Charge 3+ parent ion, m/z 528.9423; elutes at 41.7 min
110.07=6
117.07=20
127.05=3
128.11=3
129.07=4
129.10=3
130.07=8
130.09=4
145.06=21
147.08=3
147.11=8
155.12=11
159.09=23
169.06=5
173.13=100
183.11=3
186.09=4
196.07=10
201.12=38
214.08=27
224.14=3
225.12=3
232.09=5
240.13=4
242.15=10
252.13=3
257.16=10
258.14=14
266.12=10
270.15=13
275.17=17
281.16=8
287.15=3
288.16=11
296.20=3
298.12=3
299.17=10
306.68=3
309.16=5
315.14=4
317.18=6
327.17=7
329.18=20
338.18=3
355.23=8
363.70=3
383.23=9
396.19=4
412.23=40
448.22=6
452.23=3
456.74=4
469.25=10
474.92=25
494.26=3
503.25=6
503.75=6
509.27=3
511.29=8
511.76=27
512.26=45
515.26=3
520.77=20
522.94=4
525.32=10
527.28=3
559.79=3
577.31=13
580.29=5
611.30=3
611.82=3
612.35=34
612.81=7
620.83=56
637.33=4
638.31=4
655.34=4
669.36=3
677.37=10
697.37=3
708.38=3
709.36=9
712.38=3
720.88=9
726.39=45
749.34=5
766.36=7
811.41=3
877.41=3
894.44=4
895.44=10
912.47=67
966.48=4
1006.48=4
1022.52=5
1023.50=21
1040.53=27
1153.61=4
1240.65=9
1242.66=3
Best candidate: GSSISIQWNSIHQK, 99%
Modified residues: none
Chemical formula: C69H109N21O22
Intensity explained: 78%
Bonds covered: 12 of 13
Ion assignments: 110.07 -> Imm-H | 117.07 -> a2 | 127.05 -> b2-18 | 129.10 -> y1-18 | 130.09 -> y1-17 | 145.06 -> b2 | 147.11 -> y1 | 159.09 -> Imm-W | 173.13 -> SI-28 internal | 183.11 -> SI-18 internal | 201.12 -> SI internal | 214.08 -> b3-18 | 232.09 -> b3 | 242.15 -> IQ internal | 257.16 -> y2-18 | 258.14 -> y2-17 | 266.12 -> HQ internal | 270.15 -> SSI-18 internal | 275.17 -> y2 | 287.15 -> QW-28 internal | 288.16 -> SSI internal | 306.68 -> y5(2+) | 315.14 -> QW internal | 327.17 -> b4-18 | 329.18 -> SIQ internal | 338.18 -> SIH internal | 363.70 -> y6(2+) | 412.23 -> y3 | 448.22 -> y7-17(2+) | 456.74 -> y7(2+) | 511.76 -> y8-18(2+) | 512.26 -> y8-17(2+) | 515.26 -> SIQW internal | 520.77 -> y8(2+) | 522.94 -> parent-18(3+) | 525.32 -> y4 | 527.28 -> b6-18 | 577.31 -> y9(2+) | 611.82 -> y10-18(2+) | 612.35 -> y5 | 620.83 -> y10(2+) | 655.34 -> b7-18 | 677.37 -> y11(2+) | 708.38 -> y6-18 | 709.36 -> y6-17 | 720.88 -> y12(2+) | 726.39 -> y6 | 895.44 -> y7-17 | 912.47 -> y7 | 1022.52 -> y8-18 | 1023.50 -> y8-17 | 1040.53 -> y8 | 1153.61 -> y9 | 1240.65 -> y10

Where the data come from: The sample is from Homo sapiens. Enzymatic digestion was performed using trypsin. Fragmentation = HCD.